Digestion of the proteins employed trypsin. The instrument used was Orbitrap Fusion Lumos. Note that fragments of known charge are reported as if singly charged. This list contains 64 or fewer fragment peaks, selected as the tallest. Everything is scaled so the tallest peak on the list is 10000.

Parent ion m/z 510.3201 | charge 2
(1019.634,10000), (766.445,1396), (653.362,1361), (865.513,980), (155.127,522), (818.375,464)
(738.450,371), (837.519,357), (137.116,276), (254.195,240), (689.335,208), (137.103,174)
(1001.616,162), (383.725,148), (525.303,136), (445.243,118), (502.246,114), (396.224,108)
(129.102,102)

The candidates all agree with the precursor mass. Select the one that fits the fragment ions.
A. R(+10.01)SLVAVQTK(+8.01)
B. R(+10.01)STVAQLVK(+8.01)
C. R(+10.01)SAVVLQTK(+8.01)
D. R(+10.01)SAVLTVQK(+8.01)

The answer is B.

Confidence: high
Marked peaks: y1-18 at 137.12, y1 at 155.13, y2 at 254.20, b7^2 at 383.73, b5 at 525.30, b6 at 653.36, a7 at 738.45, b7 at 766.45, a8 at 837.52, b8 at 865.51, p at 1019.63